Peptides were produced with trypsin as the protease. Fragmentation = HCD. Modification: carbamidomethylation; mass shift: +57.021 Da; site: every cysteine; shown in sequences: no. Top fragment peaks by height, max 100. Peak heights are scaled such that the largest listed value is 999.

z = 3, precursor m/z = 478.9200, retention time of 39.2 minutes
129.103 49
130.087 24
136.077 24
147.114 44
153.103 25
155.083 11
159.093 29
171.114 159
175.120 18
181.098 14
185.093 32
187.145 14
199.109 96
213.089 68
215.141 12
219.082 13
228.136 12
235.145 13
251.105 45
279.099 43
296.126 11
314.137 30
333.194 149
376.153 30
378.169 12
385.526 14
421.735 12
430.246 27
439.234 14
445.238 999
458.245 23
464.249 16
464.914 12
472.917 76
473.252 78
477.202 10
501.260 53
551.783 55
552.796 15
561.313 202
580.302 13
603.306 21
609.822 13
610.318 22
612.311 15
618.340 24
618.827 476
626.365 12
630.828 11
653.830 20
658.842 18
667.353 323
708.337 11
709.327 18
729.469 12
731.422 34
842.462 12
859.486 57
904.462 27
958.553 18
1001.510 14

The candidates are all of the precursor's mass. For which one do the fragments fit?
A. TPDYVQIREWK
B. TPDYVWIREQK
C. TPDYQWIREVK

Choose A, TPDYVQIREWK.

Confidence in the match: firm, 99%
Annotation:
y1-H2O: 129.10
y1-NH3: 130.09
immonium Y: 136.08
y1: 147.11
immonium W: 159.09
a2: 171.11
b2-H2O: 181.10
internal PD-CO: 185.09
b2: 199.11
internal PD: 213.09
internal VQ: 228.14
internal DY-CO: 251.11
internal DY: 279.10
b3-H2O: 296.13
b3: 314.14
y2: 333.19
internal PDY: 376.15
internal DYV: 378.17
y6-NH3 2+: 421.74
y6 2+: 430.25
y10 3+: 445.24
precursor-H2O 3+: 472.92
precursor-H2O 3+ iso1: 473.25
b4: 477.20
b9 2+: 551.78
y8-NH3 2+: 552.80
y8 2+: 561.31
y9-H2O 2+: 609.82
y9-NH3 2+: 610.32
y4: 618.34
y9 2+: 618.83
y10-NH3 2+: 658.84
y10 2+: 667.35
y5: 731.42
y6-NH3: 842.46
y6: 859.49
y7: 958.55